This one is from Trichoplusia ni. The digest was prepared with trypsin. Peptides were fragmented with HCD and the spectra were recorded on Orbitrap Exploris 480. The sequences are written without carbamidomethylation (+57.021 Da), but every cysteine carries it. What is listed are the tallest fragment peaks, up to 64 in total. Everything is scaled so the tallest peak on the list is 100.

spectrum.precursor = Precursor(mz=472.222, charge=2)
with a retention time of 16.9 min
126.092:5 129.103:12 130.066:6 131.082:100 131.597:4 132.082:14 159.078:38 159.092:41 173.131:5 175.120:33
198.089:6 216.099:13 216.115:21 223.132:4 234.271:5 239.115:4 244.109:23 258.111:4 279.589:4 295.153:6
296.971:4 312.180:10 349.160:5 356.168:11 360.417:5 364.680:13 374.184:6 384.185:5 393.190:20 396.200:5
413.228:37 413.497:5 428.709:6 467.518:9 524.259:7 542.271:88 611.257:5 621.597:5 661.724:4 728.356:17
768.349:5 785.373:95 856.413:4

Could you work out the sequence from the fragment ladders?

In neutral form, the 2+ precursor at m/z 472.222 has a mass of 942.429 Da.

y series, C-terminal end first, starting from the mass of water plus a proton (19.018):
y1 175.120: +156.102 = R
y2 312.180: +137.060 = H
y3 413.228: +101.048 = T
y4 542.271: +129.043 = E
y5 728.356: +186.085 = W
y6 785.373: +57.017 = G
y7 856.413: +71.040 = A
The last y ion falls 87.02 short of MH+, which corresponds to S

b series | from N-terminus | start H+ (1.007):
b2 159.078: +158.071 = possibly A + S, or G + T (order not shown)
b3 216.099: +57.021 = G

The peptide that matches is SAGWETHR, with a calculated mass of 942.431 Da.

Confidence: 99%
Identified fragments:
131.082,a2
159.078,b2
159.092,imm(W)
175.120,y1
198.089,b3-18
216.099,b3
216.115,int. GW-28
239.115,int. TH
244.109,int. GW
295.153,y2-17
312.180,y2
356.168,y5-17^2
364.680,y5^2
384.185,y6-18^2
393.190,y6^2
396.200,y3-17
413.228,y3
428.709,y7^2
524.259,y4-18
542.271,y4
728.356,y5
768.349,y6-17
785.373,y6
856.413,y7